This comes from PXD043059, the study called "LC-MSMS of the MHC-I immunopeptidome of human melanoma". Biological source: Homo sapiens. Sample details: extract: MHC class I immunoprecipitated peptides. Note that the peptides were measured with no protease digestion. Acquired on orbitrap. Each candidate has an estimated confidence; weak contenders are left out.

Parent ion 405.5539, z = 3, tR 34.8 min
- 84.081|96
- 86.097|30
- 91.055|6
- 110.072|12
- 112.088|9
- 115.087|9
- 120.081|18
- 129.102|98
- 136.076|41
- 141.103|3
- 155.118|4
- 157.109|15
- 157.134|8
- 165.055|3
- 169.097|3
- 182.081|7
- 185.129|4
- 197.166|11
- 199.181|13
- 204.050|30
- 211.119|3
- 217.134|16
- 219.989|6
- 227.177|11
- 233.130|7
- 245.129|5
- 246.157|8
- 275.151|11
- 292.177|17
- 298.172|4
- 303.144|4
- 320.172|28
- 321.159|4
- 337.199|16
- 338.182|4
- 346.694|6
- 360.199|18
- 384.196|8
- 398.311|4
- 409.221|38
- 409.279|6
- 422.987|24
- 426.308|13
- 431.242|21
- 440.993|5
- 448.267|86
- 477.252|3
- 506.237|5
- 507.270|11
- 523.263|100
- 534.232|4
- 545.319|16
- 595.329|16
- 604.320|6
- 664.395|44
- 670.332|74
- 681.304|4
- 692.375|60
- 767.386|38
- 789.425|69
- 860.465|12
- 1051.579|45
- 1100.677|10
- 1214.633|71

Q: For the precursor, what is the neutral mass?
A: The value is 1213.640 Da, the product of (m/z − 1.00728) and 3.

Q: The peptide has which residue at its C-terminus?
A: That is tyrosine (Y).

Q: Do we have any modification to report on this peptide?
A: No.

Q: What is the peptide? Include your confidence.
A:
  RYKPFNARY - 99%

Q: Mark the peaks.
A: immonium K-NH3 (84.081) | immonium R-NH3 (112.088) | immonium F (120.081) | immonium Y (136.076) | y1 (182.081) | int(PF-CO) (217.134) | int(PF) (245.129) | a2 (292.177) | b2-NH3 (303.144) | b2 (320.172) | y2-NH3 (321.159) | y2 (338.182) | y6²⁺ (384.196) | y3 (409.221) | b3-NH3 (431.242) | b3 (448.267) | y4-NH3 (506.237) | y4 (523.263) | b4 (545.319) | y5 (670.332) | y6 (767.386)
Probably co-isolated: KIIAPPERKY [z=3] - b4 (426.308) | y5 (692.375) | y6 (789.425) | y7 (860.465)